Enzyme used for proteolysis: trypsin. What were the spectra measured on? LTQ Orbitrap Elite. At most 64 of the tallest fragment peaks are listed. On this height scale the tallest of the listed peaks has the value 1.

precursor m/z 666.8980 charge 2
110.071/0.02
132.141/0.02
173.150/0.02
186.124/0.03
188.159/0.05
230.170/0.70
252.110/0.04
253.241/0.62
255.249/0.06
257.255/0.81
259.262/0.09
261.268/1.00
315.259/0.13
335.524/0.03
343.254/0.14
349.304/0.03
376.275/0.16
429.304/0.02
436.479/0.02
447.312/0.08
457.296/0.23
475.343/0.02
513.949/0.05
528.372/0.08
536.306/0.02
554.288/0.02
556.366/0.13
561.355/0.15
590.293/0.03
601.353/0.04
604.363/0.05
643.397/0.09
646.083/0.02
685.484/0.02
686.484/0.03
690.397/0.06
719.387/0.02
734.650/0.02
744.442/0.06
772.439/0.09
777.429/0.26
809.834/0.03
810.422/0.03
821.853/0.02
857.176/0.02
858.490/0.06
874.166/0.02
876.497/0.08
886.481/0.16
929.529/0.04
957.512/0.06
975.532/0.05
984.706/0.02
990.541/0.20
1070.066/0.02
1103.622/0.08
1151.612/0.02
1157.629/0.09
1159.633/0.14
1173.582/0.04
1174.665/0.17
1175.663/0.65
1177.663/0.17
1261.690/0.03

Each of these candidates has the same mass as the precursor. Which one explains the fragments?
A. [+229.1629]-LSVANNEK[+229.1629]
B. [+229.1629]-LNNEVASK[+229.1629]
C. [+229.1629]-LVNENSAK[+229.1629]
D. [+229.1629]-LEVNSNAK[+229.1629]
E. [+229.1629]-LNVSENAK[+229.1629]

The answer is E, [+229.1629]-LNVSENAK[+229.1629]. Per candidate, the matched b and y ions number 4 for A, 6 for B, 8 for C, 8 for D and 14 for E.

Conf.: 99%
Annotation: 230.170 [tag ion], 315.259 [a1], 343.254 [b1], 376.275 [y1], 429.304 [a2], 447.312 [y2], 457.296 [b2], 528.372 [a3], 556.366 [b3], 561.355 [y3], 643.397 [b4], 690.397 [y4], 744.442 [a5], 772.439 [b5], 777.429 [y5], 858.490 [y6-H2O], 876.497 [y6], 886.481 [b6], 929.529 [a7], 957.512 [b7], 990.541 [y7]